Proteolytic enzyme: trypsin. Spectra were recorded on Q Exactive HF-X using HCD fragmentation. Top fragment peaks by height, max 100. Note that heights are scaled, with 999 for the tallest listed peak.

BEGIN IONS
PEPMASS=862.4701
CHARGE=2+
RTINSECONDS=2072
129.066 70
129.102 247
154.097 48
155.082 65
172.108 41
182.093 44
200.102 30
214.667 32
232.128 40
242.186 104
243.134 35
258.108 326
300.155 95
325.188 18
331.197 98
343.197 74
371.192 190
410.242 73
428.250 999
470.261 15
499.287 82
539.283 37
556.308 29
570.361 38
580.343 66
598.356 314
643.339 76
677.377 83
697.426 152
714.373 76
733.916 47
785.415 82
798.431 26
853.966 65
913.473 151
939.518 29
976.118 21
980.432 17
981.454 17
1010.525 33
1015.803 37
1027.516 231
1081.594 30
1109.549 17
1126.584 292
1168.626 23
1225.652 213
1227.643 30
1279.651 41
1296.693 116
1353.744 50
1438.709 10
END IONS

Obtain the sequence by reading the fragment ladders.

Precursor m/z = 862.4701, charge = 2+, neutral mass = 1722.926 Da.

With water plus a proton (19.018) as the starting point, the y ladder from the C-terminus reads:
y? 331.197: +312.179 = an unresolved gap
y? 428.250: +97.053 = P
y? 556.308: +128.058 = Q
y? 643.339: +87.031 = S
y? 714.373: +71.034 = A
y? 785.415: +71.042 = A
y? 913.473: +128.058 = a gap, perhaps Q, or A + G
y? 1027.516: +114.043 = N
y? 1126.584: +99.068 = V
y? 1225.652: +99.068 = V
y? 1353.744: +128.092 = K
Delta mass, final y ion to intact peptide (MH+): 370.19 = an unresolved gap

b series read N-terminus first; origin at a proton (1.007):
b? 129.066: +128.059 = a gap, perhaps Q, or A + G
b? 258.108: +129.042 = E
b? 371.192: +113.084 = L/I
b? 499.287: +128.095 = K
b? 598.356: +99.069 = V
b? 697.426: +99.070 = V
b? 939.518: +242.092 = a gap, perhaps N + Q
b? 1081.594: +142.076 = perhaps A + A
b? 1168.626: +87.032 = S
b? 1296.693: +128.067 = Q

Together the steps give (128.059 Da)ELKVVN(128.058 Da)AASQP(312.179 Da), with each open stretch written as its mass. L = Leu or Ile.

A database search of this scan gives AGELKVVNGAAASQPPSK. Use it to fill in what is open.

- AG: calculated 128.059, observed 128.059
- GA: calculated 128.059, observed 128.058
- PSK: calculated 312.180, observed 312.179
Its calculated mass is 1722.926 Da, and the precursor gives 1722.926.

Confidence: 99%
Peaks accounted for:
129.066,b2
129.102,y1-H2O
200.102,internal GAA
242.186,internal LK
243.134,internal EL
258.108,b3
300.155,internal GEL
331.197,y3
343.197,a4
371.192,b4
410.242,y4-H2O
428.250,y4
470.261,b10^2+
499.287,b5
539.283,y5-NH3
556.308,y5
570.361,a6
580.343,b6-H2O
598.356,b6
643.339,y6
677.377,y14^2+
697.426,b7
714.373,y7
733.916,y15^2+
785.415,y8
913.473,y10
939.518,b10
1027.516,y11
1081.594,b12
1109.549,y12-NH3
1126.584,y12
1168.626,b13
1225.652,y13
1279.651,b14-NH3
1296.693,b14
1353.744,y14